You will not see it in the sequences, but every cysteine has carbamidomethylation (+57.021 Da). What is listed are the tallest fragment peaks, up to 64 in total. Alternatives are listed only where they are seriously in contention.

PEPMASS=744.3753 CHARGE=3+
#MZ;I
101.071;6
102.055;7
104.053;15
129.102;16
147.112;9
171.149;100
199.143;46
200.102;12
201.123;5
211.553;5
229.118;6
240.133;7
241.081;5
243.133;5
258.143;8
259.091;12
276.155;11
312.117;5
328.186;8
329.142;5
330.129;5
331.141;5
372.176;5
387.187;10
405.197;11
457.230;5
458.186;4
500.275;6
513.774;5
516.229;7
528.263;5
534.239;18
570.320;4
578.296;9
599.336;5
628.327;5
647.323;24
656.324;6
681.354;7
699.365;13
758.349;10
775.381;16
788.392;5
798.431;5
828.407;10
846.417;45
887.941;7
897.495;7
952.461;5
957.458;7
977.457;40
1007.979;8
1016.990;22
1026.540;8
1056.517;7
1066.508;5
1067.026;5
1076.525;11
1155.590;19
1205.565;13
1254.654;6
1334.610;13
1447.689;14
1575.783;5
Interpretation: VVEEAQKLEEVMAQLEEEK 99%
Modified residues: none | Formula: C95H159N23O36S | Calculated mass: 2230.1039 Da | Precursor mass error: +0.1 ppm | Intensity explained: 92% | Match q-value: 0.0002 | Protein's organism: Mus musculus
Labelled peaks: 101.071 = Q immonium, 102.055 = E immonium, 104.053 = M immonium, 129.102 = y1-H2O, 147.112 = y1, 171.149 = a2, 199.143 = b2, 200.102 = int AQ, 201.123 = int VE-CO, 229.118 = int VE, 241.081 = int EE-H2O, 243.133 = int LE, 258.143 = y2-H2O, 259.091 = int EE, 276.155 = y2, 312.117 = int EEA-H2O, 328.186 = b3, 329.142 = int EAQ, 330.129 = int EEA, 331.141 = int MAQ, 372.176 = int LEE, 387.187 = y3-H2O, 405.197 = y3, 457.230 = b4, 458.186 = int EEAQ, 500.275 = a5, 513.774 = b9++, 516.229 = y4-H2O, 528.263 = b5, 534.239 = y4, 578.296 = b10++, 628.327 = a6, 647.323 = y5, 656.324 = b6, 758.349 = y6-NH3, 775.381 = y6, 788.392 = y13++, 828.407 = y7-H2O, 846.417 = y7, 887.941 = y15++, 897.495 = b8, 952.461 = y16++, 977.457 = y8, 1007.979 = y17-H2O++, 1016.990 = y17++, 1026.540 = b9, 1066.508 = y18++, 1067.026 = y18++ M+1, 1076.525 = y9, 1155.590 = b10, 1205.565 = y10, 1254.654 = b11, 1334.610 = y11, 1447.689 = y12, 1575.783 = y13

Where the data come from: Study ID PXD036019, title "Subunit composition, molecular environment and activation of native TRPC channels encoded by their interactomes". Organisms in this study: Mus musculus and Rattus norvegicus. Sample details: material: brain plasma membrane-enriched fraction; genotype: TRPC1 knockout; treatment: affinity purification with anti-TRPC1 antibodies (1A+1B); extract: solubilised in ComplexioLyte CL-91. Proteolytic enzyme: trypsin.